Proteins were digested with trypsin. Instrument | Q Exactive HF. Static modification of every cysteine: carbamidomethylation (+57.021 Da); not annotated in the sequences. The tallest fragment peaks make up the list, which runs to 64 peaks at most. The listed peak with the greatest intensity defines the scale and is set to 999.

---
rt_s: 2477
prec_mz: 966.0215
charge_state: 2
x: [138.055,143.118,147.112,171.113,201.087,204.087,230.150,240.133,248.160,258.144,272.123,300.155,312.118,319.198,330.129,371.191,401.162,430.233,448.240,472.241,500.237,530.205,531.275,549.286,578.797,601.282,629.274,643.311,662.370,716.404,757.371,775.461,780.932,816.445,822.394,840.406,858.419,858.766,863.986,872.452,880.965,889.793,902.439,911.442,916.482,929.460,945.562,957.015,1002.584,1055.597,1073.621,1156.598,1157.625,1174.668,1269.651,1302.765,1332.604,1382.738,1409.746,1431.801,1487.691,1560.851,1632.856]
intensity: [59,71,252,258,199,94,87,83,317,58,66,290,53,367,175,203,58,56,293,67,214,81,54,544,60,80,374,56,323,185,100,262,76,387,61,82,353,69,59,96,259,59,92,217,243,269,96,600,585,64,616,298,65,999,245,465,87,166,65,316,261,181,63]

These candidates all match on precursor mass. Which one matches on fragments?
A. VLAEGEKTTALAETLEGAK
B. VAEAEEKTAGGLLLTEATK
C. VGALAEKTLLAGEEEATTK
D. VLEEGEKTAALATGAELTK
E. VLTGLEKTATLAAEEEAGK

Candidate B, VAEAEEKTAGGLLLTEATK. b and y ions with a match: 2 for A, 31 for B, 5 for C, 3 for D and 2 for E.

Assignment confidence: firm, 99%
Annotation: y1 at 147.112; y2 at 248.160; y3 at 319.198; y4 at 448.240; y5 at 549.286; y6 at 662.370; y7 at 775.461; y9 at 945.562; y10 at 1002.584; y11 at 1073.621; y12 at 1174.668; y13 at 1302.765; y14 at 1431.801; y14++ at 716.404; y15 at 1560.851; y15++ at 780.932; y16++ at 816.445; y17++ at 880.965; y18++ at 916.482; b2 at 171.113; b3 at 300.155; b4 at 371.191; b5 at 500.237; b6 at 629.274; b7 at 757.371; b8 at 858.419; b9 at 929.460; b12 at 1156.598; b12++ at 578.797; b13 at 1269.651; b14 at 1382.738; y2-H2O at 230.150; y4-H2O at 430.233; y5-H2O at 531.275; y11-H2O at 1055.597; y12-NH3 at 1157.625; y17-NH3++ at 872.452; b8-H2O at 840.406; b9-H2O at 911.442; a2 at 143.118; a5 at 472.241; a6 at 601.282; parent-H2O++ at 957.015; internal-AE at 201.087; internal-EK-H2O at 240.133; internal-EK at 258.144; internal-AEA at 272.123; internal-EAE-H2O at 312.118; internal-EAE at 330.129